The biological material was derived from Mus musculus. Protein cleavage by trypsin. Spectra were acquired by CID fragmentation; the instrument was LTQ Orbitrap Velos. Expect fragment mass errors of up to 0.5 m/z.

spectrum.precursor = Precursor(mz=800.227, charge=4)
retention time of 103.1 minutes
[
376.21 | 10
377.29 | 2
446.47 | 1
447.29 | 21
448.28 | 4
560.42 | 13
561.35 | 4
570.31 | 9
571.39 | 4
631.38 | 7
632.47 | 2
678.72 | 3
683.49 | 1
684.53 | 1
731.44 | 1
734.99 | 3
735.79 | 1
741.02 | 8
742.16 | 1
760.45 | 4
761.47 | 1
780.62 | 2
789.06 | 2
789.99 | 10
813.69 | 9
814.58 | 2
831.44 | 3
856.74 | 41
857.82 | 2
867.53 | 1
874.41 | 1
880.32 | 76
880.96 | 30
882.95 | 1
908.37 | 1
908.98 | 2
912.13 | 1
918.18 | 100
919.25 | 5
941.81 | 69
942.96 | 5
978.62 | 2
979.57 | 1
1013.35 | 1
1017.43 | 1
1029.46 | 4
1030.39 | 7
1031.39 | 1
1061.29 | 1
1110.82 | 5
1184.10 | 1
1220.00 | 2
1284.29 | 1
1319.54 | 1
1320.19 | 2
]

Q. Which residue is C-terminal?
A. Residue: lysine (K).

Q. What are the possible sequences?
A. [TMT6plex]-RILNK[TMT6plex]PVPSLPNMDSVFAEAIAK[TMT6plex] - 99%

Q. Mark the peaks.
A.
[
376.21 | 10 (y1)
377.29 | 2 (y1 13C)
446.47 | 1 (n/a)
447.29 | 21 (y2)
448.28 | 4 (y2 13C)
560.42 | 13 (y3)
561.35 | 4 (y3 13C)
570.31 | 9 (n/a)
571.39 | 4 (n/a)
631.38 | 7 (y4)
632.47 | 2 (y4 13C)
678.72 | 3 (b14+++)
683.49 | 1 (n/a)
684.53 | 1 (n/a)
731.44 | 1 (n/a)
734.99 | 3 (n/a)
735.79 | 1 (n/a)
741.02 | 8 (b16+++)
742.16 | 1 (n/a)
760.45 | 4 (y5)
761.47 | 1 (y5 13C)
780.62 | 2 (n/a)
789.06 | 2 (n/a)
789.99 | 10 (b17+++)
813.69 | 9 (b18+++)
814.58 | 2 (n/a)
831.44 | 3 (y6)
856.74 | 41 (b19+++)
857.82 | 2 (n/a)
867.53 | 1 (n/a)
874.41 | 1 (n/a)
880.32 | 76 (b20+++)
880.96 | 30 (n/a)
882.95 | 1 (n/a)
908.37 | 1 (n/a)
908.98 | 2 (n/a)
912.13 | 1 (n/a)
918.18 | 100 (b21+++)
919.25 | 5 (n/a)
941.81 | 69 (b22+++)
942.96 | 5 (n/a)
978.62 | 2 (n/a)
979.57 | 1 (n/a)
1013.35 | 1 (n/a)
1017.43 | 1 (n/a)
1029.46 | 4 (n/a)
1030.39 | 7 (n/a)
1031.39 | 1 (n/a)
1061.29 | 1 (n/a)
1110.82 | 5 (b16++)
1184.10 | 1 (n/a)
1220.00 | 2 (n/a)
1284.29 | 1 (n/a)
1319.54 | 1 (n/a)
1320.19 | 2 (n/a)
]

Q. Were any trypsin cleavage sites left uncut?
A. Missed after R1; count 1.

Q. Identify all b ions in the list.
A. b14, b16, b17, b18, b19, b20, b21 and b22.